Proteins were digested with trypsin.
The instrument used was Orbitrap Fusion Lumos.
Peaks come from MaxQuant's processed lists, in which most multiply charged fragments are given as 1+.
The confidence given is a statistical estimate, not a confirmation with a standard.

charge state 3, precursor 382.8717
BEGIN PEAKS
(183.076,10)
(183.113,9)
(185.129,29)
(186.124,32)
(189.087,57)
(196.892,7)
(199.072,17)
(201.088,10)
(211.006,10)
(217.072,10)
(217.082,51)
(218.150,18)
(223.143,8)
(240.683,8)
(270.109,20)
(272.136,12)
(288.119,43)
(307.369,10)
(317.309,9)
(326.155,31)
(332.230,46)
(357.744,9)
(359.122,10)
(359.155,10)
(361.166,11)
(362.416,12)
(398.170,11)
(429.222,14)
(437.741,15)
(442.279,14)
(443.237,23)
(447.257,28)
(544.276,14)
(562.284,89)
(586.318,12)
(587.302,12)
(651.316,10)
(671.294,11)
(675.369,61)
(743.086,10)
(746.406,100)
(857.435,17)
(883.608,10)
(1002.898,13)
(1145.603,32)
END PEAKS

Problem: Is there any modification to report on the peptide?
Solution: The answer is no.

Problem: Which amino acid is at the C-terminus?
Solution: Lysine (K)

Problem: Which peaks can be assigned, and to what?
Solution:
y3 332.230
y4 447.257
y5 562.284
y6 675.369
y7 746.406
b2 185.129
y5-18 544.276
y8-18 857.435
y8-18^2+ 429.222
ASE-18 internal 270.109
ASE internal 288.119
ASEA internal 359.155

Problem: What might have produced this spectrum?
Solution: LASEAIDDGKK 0.99

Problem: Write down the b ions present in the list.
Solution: b2.

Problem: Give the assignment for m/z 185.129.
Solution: Assignment for m/z 185.129: b2, i.e. the first 2 residues (LA), charge 1+.